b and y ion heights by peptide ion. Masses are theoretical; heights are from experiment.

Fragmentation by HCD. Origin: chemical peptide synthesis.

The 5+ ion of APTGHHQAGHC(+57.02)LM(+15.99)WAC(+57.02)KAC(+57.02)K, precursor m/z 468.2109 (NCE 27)
#1 937.407 <8.0> = y15^2+
#2 923.423 <27.8> = y7
#3 804.849 <10.7> = y13^2+
#4 800.848 <6.2> = b14^2+
#5 769.330 <16.8> = y12^2+
#6 737.343 <40.0> = y6
#7 723.650 <49.6> = y18^3+
#8 707.809 <9.4> = b13^2+
#9 689.968 <30.0> = y17^3+
#10 672.290 <100.0> = y10^2+
#11 666.306 <89.0> = y5
#12 625.274 <77.6> = y15^3+
#13 601.284 <14.2> = b6
#14 592.275 <33.3> = y9^2+
#15 579.588 <21.3> = y14^3+
#16 536.902 <32.7> = y13^3+
#17 535.733 <59.2> = y8^2+
#18 534.235 <13.8> = b14^3+
#19 513.223 <11.6> = y12^3+
#20 506.276 <34.3> = y4
#21 497.734 <8.0> = b10^2+
#22 494.215 <25.2> = y11^3+
#23 472.208 <13.3> = b13^3+
#24 464.225 <22.9> = b5
#25 462.215 <78.1> = y7^2+
#26 448.529 <90.0> = y10^3+
#27 429.204 <5.9> = b9^2+
#28 423.196 <5.5> = b12^3+
#29 395.186 <4.0> = y9^3+
#30 385.502 <6.7> = b11^3+
#31 378.181 <54.7> = y3
#32 369.175 <17.6> = y6^2+
#33 333.657 <17.8> = y5^2+
#34 332.158 <7.0> = b10^3+
#35 308.479 <46.5> = y7^3+
#36 307.143 <25.4> = y2
#37 270.145 <4.4> = b3
#38 253.641 <6.3> = y4^2+
#39 189.594 <3.0> = y3^2+
#40 169.097 <67.1> = b2
#41 147.113 <27.5> = y1

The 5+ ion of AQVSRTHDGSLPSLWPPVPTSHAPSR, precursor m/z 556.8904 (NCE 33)
#1 1449.745 <0.7> = b14
#2 1336.660 <0.3> = b13
#3 1152.576 <10.5> = b11
#4 1048.553 <5.8> = y10
#5 1039.492 <1.8> = b10
#6 951.501 <3.1> = y9
#7 895.438 <3.1> = b8
#8 852.432 <31.5> = y8
#9 818.416 <1.8> = b15^2+
#10 780.411 <2.3> = b7
#11 755.379 <2.9> = y7
#12 725.376 <8.5> = b14^2+
#13 668.834 <21.0> = b13^2+
#14 666.346 <1.7> = y12^2+
#15 654.332 <5.0> = y6
#16 643.352 <1.0> = b6
#17 625.318 <4.5> = b12^2+
#18 578.297 <1.7> = b16^3+
#19 576.791 <28.2> = b11^2+
#20 573.307 <100.0> = y11^2+
#21 567.300 <4.1> = y5
#22 545.946 <0.6> = b15^3+
#23 542.305 <0.9> = b5
#24 524.780 <19.4> = y10^2+
#25 520.249 <22.4> = b10^2+
#26 482.261 <0.5> = y13^3+
#27 476.733 <4.5> = b9^2+
#28 476.254 <5.3> = y9^2+
#29 448.223 <2.7> = b8^2+
#30 446.225 <0.4> = b13^3+
#31 444.567 <0.4> = y12^3+
#32 430.241 <9.4> = y4
#33 426.720 <55.1> = y8^2+
#34 390.709 <0.8> = b7^2+
#35 382.540 <39.3> = y11^3+
#36 378.193 <3.0> = y7^2+
#37 359.204 <14.2> = y3
#38 350.189 <2.7> = y10^3+
#39 347.169 <0.3> = b10^3+
#40 327.670 <3.3> = y6^2+
#41 299.171 <1.7> = b3
#42 284.816 <0.3> = y8^3+
#43 284.154 <2.9> = y5^2+
#44 262.151 <0.4> = y2
#45 215.624 <0.3> = y4^2+
#46 200.103 <6.3> = b2
#47 180.106 <0.6> = y3^2+
#48 175.119 <3.3> = y1

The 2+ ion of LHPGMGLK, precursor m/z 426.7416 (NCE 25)
#1 739.392 <1.0> = y7
#2 602.333 <100.0> = y6
#3 593.286 <0.5> = b6
#4 505.280 <2.4> = y5
#5 448.259 <1.3> = y4
#6 370.200 <12.5> = y7^2+
#7 317.218 <1.4> = y3
#8 301.670 <1.1> = y6^2+
#9 251.150 <57.3> = b2
#10 147.113 <1.8> = y1

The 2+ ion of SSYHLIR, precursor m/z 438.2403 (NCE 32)
#1 788.441 <8.0> = y6
#2 701.409 <42.9> = y5
#3 588.278 <4.8> = b5
#4 538.346 <93.5> = y4
#5 475.194 <8.9> = b4
#6 401.287 <77.7> = y3
#7 394.724 <22.2> = y6^2+
#8 351.208 <31.2> = y5^2+
#9 288.203 <24.6> = y2
#10 269.677 <100.0> = y4^2+
#11 175.119 <28.5> = y1
#12 175.071 <12.1> = b2

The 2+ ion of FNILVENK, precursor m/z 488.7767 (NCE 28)
#1 829.478 <9.2> = y7
#2 715.435 <28.5> = y6
#3 602.351 <34.6> = y5
#4 489.267 <100.0> = y4
#5 390.198 <11.6> = y3
#6 375.203 <11.0> = b3
#7 262.119 <46.9> = b2
#8 261.156 <8.7> = y2
#9 147.113 <9.9> = y1

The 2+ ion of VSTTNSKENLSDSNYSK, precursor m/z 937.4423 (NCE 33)
#1 1640.740 <2.1> = b15
#2 1586.729 <6.7> = y14
#3 1485.682 <20.3> = y13
#4 1477.677 <8.9> = b14
#5 1371.639 <31.8> = y12
#6 1363.634 <2.6> = b13
#7 1284.607 <32.3> = y11
#8 1276.602 <21.3> = b12
#9 1161.575 <7.2> = b11
#10 1156.512 <80.4> = y10
#11 1074.543 <27.4> = b10
#12 1027.469 <62.5> = y9
#13 961.458 <17.3> = b9
#14 913.426 <44.7> = y8
#15 887.908 <57.4> = y16^2+
#16 864.390 <3.0> = b16^2+
#17 847.416 <28.9> = b8
#18 844.392 <50.2> = y15^2+
#19 820.874 <10.6> = b15^2+
#20 800.342 <95.2> = y7
#21 793.868 <46.9> = y14^2+
#22 743.344 <20.2> = y13^2+
#23 739.342 <2.6> = b14^2+
#24 718.373 <9.4> = b7
#25 713.310 <40.6> = y6
#26 686.323 <15.5> = y12^2+
#27 682.320 <3.2> = b13^2+
#28 642.807 <11.4> = y11^2+
#29 638.804 <5.9> = b12^2+
#30 598.283 <100.0> = y5
#31 590.278 <14.6> = b6
#32 511.251 <20.3> = y4
#33 503.246 <10.2> = b5
#34 397.208 <56.2> = y3
#35 389.203 <3.4> = b4
#36 288.155 <1.8> = b3
#37 234.145 <97.2> = y2
#38 187.108 <21.9> = b2
#39 147.113 <27.3> = y1

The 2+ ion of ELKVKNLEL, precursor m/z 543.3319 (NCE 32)
#1 954.562 <11.4> = b8
#2 843.530 <50.1> = y7
#3 825.519 <22.9> = b7
#4 715.435 <35.9> = y6
#5 712.435 <33.5> = b6
#6 616.366 <36.1> = y5
#7 478.811 <12.5> = y8^2+
#8 477.785 <26.2> = b8^2+
#9 470.297 <19.4> = b4
#10 422.269 <27.1> = y7^2+
#11 413.263 <7.8> = b7^2+
#12 374.229 <3.3> = y3
#13 371.229 <6.4> = b3
#14 356.721 <9.0> = b6^2+
#15 261.145 <12.6> = y2
#16 243.134 <100.0> = b2
#17 132.102 <34.7> = y1

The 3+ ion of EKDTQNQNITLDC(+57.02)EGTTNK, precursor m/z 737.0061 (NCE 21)
#1 1400.665 <2.3> = b12
#2 1365.631 <3.9> = y12
#3 1285.638 <3.0> = b11
#4 1251.589 <7.5> = y11
#5 1172.554 <8.1> = b10
#6 1138.505 <100.0> = y10
#7 1071.506 <18.6> = b9
#8 1037.457 <57.7> = y9
#9 1031.953 <1.8> = b18^2+
#10 976.437 <2.9> = y17^2+
#11 974.931 <2.5> = b17^2+
#12 958.422 <24.2> = b8
#13 924.373 <84.3> = y8
#14 918.923 <1.1> = y16^2+
#15 873.884 <2.0> = b15^2+
#16 868.399 <2.1> = y15^2+
#17 845.373 <8.9> = b14^2+
#18 844.380 <6.5> = b7
#19 809.346 <29.2> = y7
#20 804.370 <6.8> = y14^2+
#21 780.852 <3.9> = b13^2+
#22 747.349 <4.4> = y13^2+
#23 716.321 <6.4> = b6
#24 700.836 <15.1> = b12^2+
#25 683.319 <7.3> = y12^2+
#26 649.315 <16.0> = y6
#27 643.323 <17.5> = b11^2+
#28 626.298 <17.3> = y11^2+
#29 602.278 <8.1> = b5
#30 586.781 <41.9> = b10^2+
#31 569.756 <42.7> = y10^2+
#32 536.257 <59.6> = b9^2+
#33 520.273 <21.5> = y5
#34 519.232 <24.1> = y9^2+
#35 479.715 <33.7> = b8^2+
#36 474.219 <2.0> = b4
#37 463.251 <5.0> = y4
#38 462.690 <11.2> = y8^2+
#39 422.693 <3.8> = b7^2+
#40 405.177 <9.2> = y7^2+
#41 373.172 <2.0> = b3
#42 362.203 <9.7> = y3
#43 261.156 <6.7> = y2
#44 258.145 <2.3> = b2
#45 147.113 <4.3> = y1

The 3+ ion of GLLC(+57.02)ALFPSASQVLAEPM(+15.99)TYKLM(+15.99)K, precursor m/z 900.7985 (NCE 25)
#1 1356.690 <4.2> = y11
#2 1265.641 <1.4> = y22^2+
#3 1245.630 <1.2> = b12
#4 1243.606 <4.6> = y10
#5 1209.099 <11.3> = y21^2+
#6 1172.569 <3.6> = y9
#7 1129.084 <16.3> = y20^2+
#8 1093.565 <23.8> = y19^2+
#9 1043.526 <11.0> = y8
#10 1037.023 <52.4> = y18^2+
#11 1030.539 <2.1> = b10
#12 963.489 <100.0> = y17^2+
#13 946.474 <1.1> = y7
#14 914.963 <2.2> = y16^2+
#15 872.470 <1.3> = b8
#16 835.928 <1.5> = y14^2+
#17 775.417 <14.3> = b7
#18 698.391 <1.0> = y5
#19 628.349 <17.5> = b6
#20 586.788 <1.0> = y9^2+
#21 535.327 <1.6> = y4
#22 522.267 <3.9> = y8^2+
#23 515.265 <16.5> = b5
#24 444.228 <5.4> = b4
#25 407.232 <1.8> = y3
#26 294.148 <1.7> = y2
#27 284.197 <10.9> = b3
#28 171.113 <5.3> = b2

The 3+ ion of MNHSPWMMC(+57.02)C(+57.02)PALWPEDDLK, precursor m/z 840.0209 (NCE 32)
#1 1343.630 <4.1> = y11
#2 1335.456 <4.8> = b10
#3 1183.599 <28.1> = y10
#4 1175.425 <6.3> = b9
#5 1086.547 <5.4> = y9
#6 1015.509 <11.2> = y8
#7 902.425 <37.4> = y7
#8 884.354 <18.0> = b7
#9 753.314 <10.9> = b6
#10 716.346 <100.0> = y6
#11 672.319 <1.5> = y11^2+
#12 668.232 <2.7> = b10^2+
#13 619.293 <4.8> = y5
#14 592.303 <3.6> = y10^2+
#15 567.234 <1.3> = b5
#16 508.201 <4.1> = b8^2+
#17 490.251 <9.5> = y4
#18 470.182 <19.3> = b4
#19 442.681 <3.9> = b7^2+
#20 383.150 <4.9> = b3
#21 377.160 <1.8> = b6^2+
#22 375.224 <4.7> = y3
#23 358.677 <2.5> = y6^2+
#24 260.197 <10.3> = y2
#25 147.113 <6.8> = y1

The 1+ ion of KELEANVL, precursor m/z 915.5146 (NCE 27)
#1 784.420 <100.0> = b7
#2 685.352 <25.2> = b6
#3 571.309 <34.7> = b5
#4 500.271 <19.5> = b4
#5 371.229 <11.4> = b3
#6 258.145 <8.2> = b2

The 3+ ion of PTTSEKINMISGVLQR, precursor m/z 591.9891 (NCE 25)
#1 1130.635 <1.3> = y10
#2 1115.577 <2.8> = b10
#3 1017.551 <5.4> = y9
#4 1002.492 <16.8> = b9
#5 903.508 <6.1> = y8
#6 871.452 <1.7> = b8
#7 838.954 <38.7> = y15^2+
#8 788.430 <74.8> = y14^2+
#9 772.468 <19.6> = y7
#10 757.409 <8.7> = b7
#11 737.906 <11.8> = y13^2+
#12 694.390 <3.3> = y12^2+
#13 679.853 <1.5> = b13^2+
#14 659.383 <100.0> = y6
#15 644.325 <4.3> = b6
#16 630.319 <1.5> = b12^2+
#17 629.869 <3.0> = y11^2+
#18 601.808 <9.3> = b11^2+
#19 572.352 <30.2> = y5
#20 558.292 <23.1> = b10^2+
#21 516.230 <7.1> = b5
#22 515.330 <7.1> = y4
#23 501.750 <22.5> = b9^2+
#24 436.230 <4.2> = b8^2+
#25 416.262 <10.2> = y3
#26 387.187 <1.3> = b4
#27 386.737 <1.9> = y7^2+
#28 330.195 <6.6> = y6^2+
#29 303.178 <3.5> = y2
#30 300.155 <1.7> = b3
#31 199.108 <20.5> = b2
#32 175.119 <4.3> = y1

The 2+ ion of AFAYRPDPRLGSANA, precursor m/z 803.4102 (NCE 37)
#1 997.506 <2.3> = y10
#2 821.394 <83.5> = b7
#3 785.426 <100.0> = y8
#4 767.892 <4.8> = y14^2+
#5 609.314 <8.5> = b5
#6 290.150 <8.8> = b3
#7 219.113 <11.1> = b2
#8 204.098 <1.8> = y2